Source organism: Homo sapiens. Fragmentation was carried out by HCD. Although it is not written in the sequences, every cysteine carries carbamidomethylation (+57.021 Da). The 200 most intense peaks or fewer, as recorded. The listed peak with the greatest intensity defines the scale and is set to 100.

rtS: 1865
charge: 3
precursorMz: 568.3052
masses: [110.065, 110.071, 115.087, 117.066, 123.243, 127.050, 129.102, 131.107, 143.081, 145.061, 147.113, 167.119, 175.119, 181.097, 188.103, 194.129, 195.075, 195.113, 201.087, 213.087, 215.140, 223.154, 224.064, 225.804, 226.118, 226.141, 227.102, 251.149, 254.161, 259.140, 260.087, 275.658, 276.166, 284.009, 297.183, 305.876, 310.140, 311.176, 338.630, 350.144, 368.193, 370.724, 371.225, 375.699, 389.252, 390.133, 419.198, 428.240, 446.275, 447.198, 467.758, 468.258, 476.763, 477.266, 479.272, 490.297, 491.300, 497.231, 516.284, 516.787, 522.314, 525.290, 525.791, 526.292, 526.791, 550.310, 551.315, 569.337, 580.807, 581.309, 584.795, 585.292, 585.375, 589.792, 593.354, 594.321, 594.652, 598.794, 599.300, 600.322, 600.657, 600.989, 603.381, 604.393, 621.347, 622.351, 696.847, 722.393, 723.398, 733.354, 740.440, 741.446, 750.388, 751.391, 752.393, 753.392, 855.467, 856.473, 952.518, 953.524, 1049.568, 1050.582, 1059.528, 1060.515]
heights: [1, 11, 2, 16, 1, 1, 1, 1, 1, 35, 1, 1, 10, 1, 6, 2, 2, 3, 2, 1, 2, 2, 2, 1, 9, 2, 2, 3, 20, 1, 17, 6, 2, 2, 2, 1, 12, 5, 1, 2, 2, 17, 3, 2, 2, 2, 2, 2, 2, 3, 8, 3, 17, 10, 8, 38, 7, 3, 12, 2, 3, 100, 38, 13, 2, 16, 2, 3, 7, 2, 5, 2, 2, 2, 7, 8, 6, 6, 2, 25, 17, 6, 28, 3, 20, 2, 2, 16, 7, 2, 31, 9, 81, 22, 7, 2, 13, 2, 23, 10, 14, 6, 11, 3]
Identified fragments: 110.071 Imm-H; 115.087 int AA-CO; 143.081 int AA; 167.119 int PP-CO; 175.119 y1; 195.113 int PP; 201.087 int AE; 213.087 int PD; 215.140 int LT; 223.154 int HL-CO; 226.118 int PQ; 227.102 int EP; 251.149 int HL; 254.161 b2; 259.140 y2-NH3; 276.166 y2; 310.140 int PPD; 350.144 int PDH; 368.193 int PQAA; 370.724 y6 2+; 371.225 y6 2+ isotope; 375.699 b7 2+; 389.252 y3; 428.240 y7 2+; 447.198 int PPDH; 467.758 y8-H2O 2+; 468.258 y8-H2O 2+ isotope; 476.763 y8 2+; 477.266 y8 2+ isotope; 490.297 y4; 491.300 y4 isotope; 497.231 int PQAAE; 516.284 y9-H2O 2+; 516.787 y9-H2O 2+ isotope; 525.290 y9 2+; 525.791 y9 2+ isotope; 526.292 y9 2+ 2nd isotope; 526.791 y9 2+ 3rd isotope; 580.807 y10-H2O 2+; 581.309 y10-H2O 2+ isotope; 585.375 y5-H2O; 603.381 y5; 722.393 a7; 723.398 a7 isotope; 733.354 b7-NH3; 740.440 y6; 741.446 y6 isotope; 750.388 b7; 751.391 b7 isotope; 752.393 b7 2nd isotope; 753.392 b7 3rd isotope; 855.467 y7; 856.473 y7 isotope; 952.518 y8; 953.524 y8 isotope; 1049.568 y9
Possible identities:
  RPQAAEPPDHLTITR as its M+1 isotope, highly likely
Modifications: none
Formula: C73H120N24O23
Explained intensity: 70%
Residues the ladder does not order: R1-P2, Q3-E6